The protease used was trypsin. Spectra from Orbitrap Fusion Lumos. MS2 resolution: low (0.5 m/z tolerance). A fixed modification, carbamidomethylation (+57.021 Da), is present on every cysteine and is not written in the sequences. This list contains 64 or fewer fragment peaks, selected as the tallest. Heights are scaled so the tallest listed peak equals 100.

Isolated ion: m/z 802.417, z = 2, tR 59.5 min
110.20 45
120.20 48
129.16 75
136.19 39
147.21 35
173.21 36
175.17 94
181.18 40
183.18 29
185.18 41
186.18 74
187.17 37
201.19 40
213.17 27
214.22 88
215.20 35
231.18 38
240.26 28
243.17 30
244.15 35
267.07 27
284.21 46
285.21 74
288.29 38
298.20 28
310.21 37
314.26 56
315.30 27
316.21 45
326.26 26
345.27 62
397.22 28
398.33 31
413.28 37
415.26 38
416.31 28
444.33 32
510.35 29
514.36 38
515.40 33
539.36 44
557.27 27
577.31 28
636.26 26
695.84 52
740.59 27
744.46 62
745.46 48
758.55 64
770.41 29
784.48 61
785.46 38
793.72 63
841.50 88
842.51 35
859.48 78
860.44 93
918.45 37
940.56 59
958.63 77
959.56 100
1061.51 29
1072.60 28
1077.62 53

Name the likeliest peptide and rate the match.
1. NVALEHVTYGTMIR, high, 99%

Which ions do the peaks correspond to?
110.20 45 imm(H)
120.20 48 unknown
129.16 75 unknown
136.19 39 imm(Y)
147.21 35 unknown
173.21 36 unknown
175.17 94 y1
181.18 40 unknown
183.18 29 unknown
185.18 41 unknown
186.18 74 a2
187.17 37 unknown
201.19 40 unknown
213.17 27 unknown
214.22 88 b2
215.20 35 unknown
231.18 38 unknown
240.26 28 unknown
243.17 30 unknown
244.15 35 unknown
267.07 27 b3-H2O
284.21 46 unknown
285.21 74 b3
288.29 38 y2
298.20 28 unknown
310.21 37 unknown
314.26 56 unknown
315.30 27 unknown
316.21 45 unknown
326.26 26 unknown
345.27 62 unknown
397.22 28 unknown
398.33 31 b4
413.28 37 unknown
415.26 38 unknown
416.31 28 unknown
444.33 32 unknown
510.35 29 b5-NH3
514.36 38 unknown
515.40 33 unknown
539.36 44 y9^2
557.27 27 unknown
577.31 28 y5
636.26 26 a6
695.84 52 unknown
740.59 27 y6
744.46 62 unknown
745.46 48 unknown
758.55 64 unknown
770.41 29 unknown
784.48 61 unknown
785.46 38 unknown
793.72 63 parent-H2O^2
841.50 88 y7
842.51 35 y7 13C
859.48 78 unknown
860.44 93 unknown
918.45 37 unknown
940.56 59 y8
958.63 77 unknown
959.56 100 unknown
1061.51 29 unknown
1072.60 28 unknown
1077.62 53 y9